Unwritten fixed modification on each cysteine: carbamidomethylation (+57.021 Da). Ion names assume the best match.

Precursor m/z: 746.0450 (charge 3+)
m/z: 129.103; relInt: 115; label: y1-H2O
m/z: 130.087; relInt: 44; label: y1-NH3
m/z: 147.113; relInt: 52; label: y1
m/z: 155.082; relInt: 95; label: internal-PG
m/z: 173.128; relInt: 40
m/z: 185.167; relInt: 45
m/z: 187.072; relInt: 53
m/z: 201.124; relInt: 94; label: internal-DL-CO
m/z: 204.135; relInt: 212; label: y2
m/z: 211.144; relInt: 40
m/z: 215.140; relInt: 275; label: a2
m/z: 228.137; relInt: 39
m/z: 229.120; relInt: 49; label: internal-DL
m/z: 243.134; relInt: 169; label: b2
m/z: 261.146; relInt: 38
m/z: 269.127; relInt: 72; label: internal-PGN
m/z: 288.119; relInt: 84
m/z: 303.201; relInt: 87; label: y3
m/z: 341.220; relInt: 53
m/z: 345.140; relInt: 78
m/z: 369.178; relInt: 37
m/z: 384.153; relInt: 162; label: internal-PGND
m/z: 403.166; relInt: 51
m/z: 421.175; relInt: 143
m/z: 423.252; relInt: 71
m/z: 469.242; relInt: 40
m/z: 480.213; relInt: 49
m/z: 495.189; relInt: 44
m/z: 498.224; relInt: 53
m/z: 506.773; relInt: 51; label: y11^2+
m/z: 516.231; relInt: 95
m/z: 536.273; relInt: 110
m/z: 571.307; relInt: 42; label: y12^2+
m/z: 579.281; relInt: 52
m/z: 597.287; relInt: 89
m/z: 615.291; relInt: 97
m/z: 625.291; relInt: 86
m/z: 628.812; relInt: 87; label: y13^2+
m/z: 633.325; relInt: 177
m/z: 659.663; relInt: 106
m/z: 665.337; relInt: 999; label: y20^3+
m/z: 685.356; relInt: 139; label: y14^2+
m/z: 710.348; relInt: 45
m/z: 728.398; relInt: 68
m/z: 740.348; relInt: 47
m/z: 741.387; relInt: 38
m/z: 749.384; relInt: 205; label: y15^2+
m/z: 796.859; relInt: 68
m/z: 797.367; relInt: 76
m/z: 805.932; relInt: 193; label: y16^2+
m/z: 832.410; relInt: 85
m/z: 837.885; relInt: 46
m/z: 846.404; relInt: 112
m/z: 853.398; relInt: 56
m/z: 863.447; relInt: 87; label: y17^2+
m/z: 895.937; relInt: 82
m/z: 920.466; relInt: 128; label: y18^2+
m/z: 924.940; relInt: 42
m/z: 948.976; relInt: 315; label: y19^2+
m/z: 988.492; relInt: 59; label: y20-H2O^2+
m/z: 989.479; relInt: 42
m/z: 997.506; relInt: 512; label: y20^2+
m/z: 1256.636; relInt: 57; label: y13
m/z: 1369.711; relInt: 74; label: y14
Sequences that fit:
#1 IEPGNDLQLDEDRGPAGGVVGK - very strong
PTMs: none | Formula: C94H154N28O35 | Monoisotopic mass: 2235.1131 Da | Precursor mass error: +0.0 ppm | Matched intensity: 63% | Cleavages seen: 13 of 21 | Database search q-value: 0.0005 | Source protein: Calcium-transporting ATPase (si:dkey-28b4.8, F1Q7N8) | Position in protein: 999-1020 | Species: Danio rerio | Observed mass: 2235.113 Da | Residues the ladder does not order: I1-E2, D12-V19

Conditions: Sample organism: Danio rerio. Sample details: material: gut; genotype: wild type. Proteolysis was carried out with trypsin. The measurements used Orbitrap Exploris 480 as the mass spectrometer and HCD for fragmentation.